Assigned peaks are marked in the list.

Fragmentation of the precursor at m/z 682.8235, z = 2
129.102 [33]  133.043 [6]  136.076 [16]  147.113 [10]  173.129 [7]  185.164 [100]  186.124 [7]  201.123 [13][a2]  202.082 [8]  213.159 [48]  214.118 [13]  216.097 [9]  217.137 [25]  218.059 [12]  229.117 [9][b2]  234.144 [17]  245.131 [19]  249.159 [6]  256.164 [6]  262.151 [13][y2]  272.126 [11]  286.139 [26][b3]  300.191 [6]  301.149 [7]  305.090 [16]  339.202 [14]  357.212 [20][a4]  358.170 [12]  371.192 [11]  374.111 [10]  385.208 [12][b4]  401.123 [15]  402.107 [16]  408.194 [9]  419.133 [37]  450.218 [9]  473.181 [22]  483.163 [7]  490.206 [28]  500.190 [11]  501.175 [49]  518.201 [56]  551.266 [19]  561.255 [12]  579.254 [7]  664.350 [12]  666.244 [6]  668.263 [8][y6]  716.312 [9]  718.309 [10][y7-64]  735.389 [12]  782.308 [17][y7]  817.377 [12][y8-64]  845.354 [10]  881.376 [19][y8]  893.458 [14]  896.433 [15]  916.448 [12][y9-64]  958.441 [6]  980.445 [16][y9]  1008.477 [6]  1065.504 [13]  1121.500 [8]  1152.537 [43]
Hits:
* LDGVVVNGSM[+15.9949]DSR [90%]
PTMs: oxidation on M10; Calculated monoisotopic mass: 1363.6402 Da; Error: -5.7 ppm; Intensity explained: 17%; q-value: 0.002; Precursor neutral mass: 1363.632 Da; Residues the ladder does not order: L1-D2, G8-D11, S12-R13

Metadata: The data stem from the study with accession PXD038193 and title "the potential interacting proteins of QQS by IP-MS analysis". Sample: Arabidopsis thaliana. The sample: material: anthers; time: flower stage 12-15; genotype: wild type; extract: anti-FLAG immunoprecipitation. Protease for the digest: trypsin. Spectra were recorded on LTQ using HCD fragmentation.